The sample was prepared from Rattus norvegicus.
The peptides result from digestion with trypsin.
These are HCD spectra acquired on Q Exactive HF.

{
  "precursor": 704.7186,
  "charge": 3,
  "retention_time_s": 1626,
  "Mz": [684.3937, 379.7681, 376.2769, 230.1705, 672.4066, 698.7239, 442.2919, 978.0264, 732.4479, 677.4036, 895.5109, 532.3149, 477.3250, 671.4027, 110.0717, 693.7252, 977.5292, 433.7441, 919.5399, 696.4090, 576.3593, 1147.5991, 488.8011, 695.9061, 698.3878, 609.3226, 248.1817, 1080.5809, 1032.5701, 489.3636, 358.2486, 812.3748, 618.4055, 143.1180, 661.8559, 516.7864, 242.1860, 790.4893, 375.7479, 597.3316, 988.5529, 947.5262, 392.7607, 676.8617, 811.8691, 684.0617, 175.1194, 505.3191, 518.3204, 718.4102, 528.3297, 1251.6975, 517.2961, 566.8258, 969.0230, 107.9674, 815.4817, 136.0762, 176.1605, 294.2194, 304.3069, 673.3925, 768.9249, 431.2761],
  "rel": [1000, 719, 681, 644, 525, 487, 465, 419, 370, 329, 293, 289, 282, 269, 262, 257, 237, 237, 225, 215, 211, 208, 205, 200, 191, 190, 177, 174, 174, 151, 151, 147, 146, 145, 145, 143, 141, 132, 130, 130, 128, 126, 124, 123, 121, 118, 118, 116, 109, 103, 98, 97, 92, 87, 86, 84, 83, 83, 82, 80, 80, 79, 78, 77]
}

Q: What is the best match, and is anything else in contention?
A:
  [TMT6plex]-K[TMT6plex]QC[Trioxidation]VDHYNEIK[TMT6plex] 0.90

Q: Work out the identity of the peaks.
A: 376.2769 [y1]; 489.3636 [y2]; 618.4055 [y3]; 732.4479 [y4]; 895.5109 [y5]; 1032.5701 [y6]; 516.7864 [y6^2+]; 1147.5991 [y7]; 294.2194 [b1^2+]; 358.2486 [b2^2+]; 433.7441 [b3^2+]; 1080.5809 [b5]; 609.3226 [b6^2+]; 110.0717 [immonium H]; 136.0762 [immonium Y]; 230.1705 [cleaved tag]

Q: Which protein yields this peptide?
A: NADH dehydrogenase [ubiquinone] 1 alpha subcomplex subunit 10, mitochondrial (Ndufa10, Q561S0), residues 181 to 191; the same sequence is also encoded elsewhere (other genes: 1).